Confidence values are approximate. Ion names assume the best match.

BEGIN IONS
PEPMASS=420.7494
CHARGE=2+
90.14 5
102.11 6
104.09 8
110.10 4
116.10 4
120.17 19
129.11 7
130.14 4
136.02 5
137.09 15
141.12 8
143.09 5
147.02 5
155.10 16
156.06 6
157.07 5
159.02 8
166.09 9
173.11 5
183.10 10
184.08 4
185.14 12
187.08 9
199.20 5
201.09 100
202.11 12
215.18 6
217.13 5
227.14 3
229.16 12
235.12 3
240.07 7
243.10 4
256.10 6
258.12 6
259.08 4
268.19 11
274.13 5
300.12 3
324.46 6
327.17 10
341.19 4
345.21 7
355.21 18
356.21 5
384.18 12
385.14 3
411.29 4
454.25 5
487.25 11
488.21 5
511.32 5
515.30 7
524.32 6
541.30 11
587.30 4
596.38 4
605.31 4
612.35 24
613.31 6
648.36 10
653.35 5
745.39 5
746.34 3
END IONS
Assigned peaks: 155.10: y1 +K(+8) | 268.19: y2 +L | 355.21: y3 +S | 454.25: y4 +V | 541.30: y5 +S | 612.35: y6 +A | 229.16: b2 +DL | 300.12: b3 +A | 137.09: y1-H2O | 524.32: y5-NH3 | 201.09: a2 | 356.21: y3 13C | 613.31: y6 13C
Ranking:
* DLASVSLK(+8) [99%]
Modified residues: a heavy SILAC label on K8
Precursor mass error: -0.2 ppm
Matched intensity: 42%
Protein's organism: Homo sapiens
Precursor neutral mass: 839.484 Da

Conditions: The sample material stems from Homo sapiens. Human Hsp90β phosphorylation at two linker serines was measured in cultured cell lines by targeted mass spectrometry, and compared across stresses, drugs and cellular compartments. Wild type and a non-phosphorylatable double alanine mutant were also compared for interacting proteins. The spectra were recorded on Orbitrap Fusion. The fragment scans are low resolution (about ±0.5 m/z).